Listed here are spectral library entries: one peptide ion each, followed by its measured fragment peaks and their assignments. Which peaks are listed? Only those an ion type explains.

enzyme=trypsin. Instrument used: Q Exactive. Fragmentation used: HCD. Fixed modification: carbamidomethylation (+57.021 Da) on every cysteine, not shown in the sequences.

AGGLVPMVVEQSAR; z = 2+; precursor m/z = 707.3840
186.088  0.12 b3
197.128  0.06 internal VP
201.105  0.07 internal PM-CO
216.098  0.02 internal QS
228.134  0.06 internal GGL
229.100  0.12 internal PM
240.098  0.02 internal EQ-H2O
258.108  0.03 internal EQ
271.176  0.31 a4
299.172  0.21 b4
327.203  0.03 internal GGLV
328.169  0.09 internal VPM
427.237  0.03 internal VPMV
461.248  0.08 y4
508.762  0.02 y9++
590.292  0.07 y5
684.343  0.02 internal PMVVEQ
689.361  0.12 y6
788.427  0.13 y7
919.467  0.08 y8
998.506  0.03 y9-H2O
999.499  0.05 y9-NH3
1016.520  1.00 y9
1115.583  0.06 y10
Confidence: firm, 99%